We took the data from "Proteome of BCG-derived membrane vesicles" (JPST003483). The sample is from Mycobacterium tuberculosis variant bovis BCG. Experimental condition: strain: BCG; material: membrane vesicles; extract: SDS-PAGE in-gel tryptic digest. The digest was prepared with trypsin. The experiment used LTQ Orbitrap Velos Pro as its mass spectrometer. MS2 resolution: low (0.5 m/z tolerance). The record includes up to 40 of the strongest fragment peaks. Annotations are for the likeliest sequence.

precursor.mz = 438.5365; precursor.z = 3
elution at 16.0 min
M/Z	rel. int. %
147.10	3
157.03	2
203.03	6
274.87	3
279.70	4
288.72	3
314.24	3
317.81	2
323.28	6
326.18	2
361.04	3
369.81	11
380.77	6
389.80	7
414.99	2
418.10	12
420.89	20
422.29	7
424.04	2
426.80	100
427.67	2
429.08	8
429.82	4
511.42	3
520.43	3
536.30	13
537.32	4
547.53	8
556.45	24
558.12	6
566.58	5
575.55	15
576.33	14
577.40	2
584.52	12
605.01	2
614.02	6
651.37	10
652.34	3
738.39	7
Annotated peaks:
- y1, 147.10
- y3, 422.29
- y4, 536.30
- y5, 651.37
- y5++, 326.18
- y6, 738.39
- y6++, 369.81
- y10++, 556.45
- y11++, 614.02
- b2, 203.03
- b4, 418.10
- b6++, 288.72
- b8++, 389.80
- b10++, 520.43
- b11++, 584.52
- y10-H2O++, 547.53
- b3-NH3, 314.24
- b11-H2O++, 575.55
- y4 isotope, 537.32
- y5 isotope, 652.34
Matches:
1. SDKSGTSDNFQK	near certain
Modified residues: none | Chemical formula: C53H84N16O23 | Share of listed intensity explained: 45% | Bond coverage: 9 of 11 | Source protein: Phosphate-binding protein PstS 2 (pstS2, P9WGT9) | Position in protein: 188-199 | Protein's organism: Mycobacterium tuberculosis